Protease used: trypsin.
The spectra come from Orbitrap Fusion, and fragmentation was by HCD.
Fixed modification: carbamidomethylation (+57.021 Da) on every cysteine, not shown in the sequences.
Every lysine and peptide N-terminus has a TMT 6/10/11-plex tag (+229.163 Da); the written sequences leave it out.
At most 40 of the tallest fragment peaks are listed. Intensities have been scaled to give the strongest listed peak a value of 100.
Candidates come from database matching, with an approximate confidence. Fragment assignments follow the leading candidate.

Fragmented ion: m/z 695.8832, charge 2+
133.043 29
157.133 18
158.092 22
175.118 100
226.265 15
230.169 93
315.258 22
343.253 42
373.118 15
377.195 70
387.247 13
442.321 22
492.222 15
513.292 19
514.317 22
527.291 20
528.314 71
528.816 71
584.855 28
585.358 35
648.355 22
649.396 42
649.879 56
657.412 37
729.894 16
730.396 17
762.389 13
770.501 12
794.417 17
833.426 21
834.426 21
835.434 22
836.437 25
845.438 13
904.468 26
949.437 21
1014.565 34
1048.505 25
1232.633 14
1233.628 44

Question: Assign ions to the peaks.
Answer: 175.118 [y(1) +R], 377.195 [y(3) +AM], 492.222 [y(4) +D], 949.437 [y(8)], 1048.505 [y(9) +V], 343.253 [b(1) +L], 442.321 [b(2) +V], 657.412 [b(4) +SQ], 770.501 [b(5) +I], 1014.565 [b(7) +ED], 158.092 [y(1)-NH3], 315.258 [a(1)], 230.169 [tag ion]

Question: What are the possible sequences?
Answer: LVSQIEDAMR (very strong)

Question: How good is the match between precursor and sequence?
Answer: With a calculated m/z of 695.8817, the error comes to +2.1 ppm.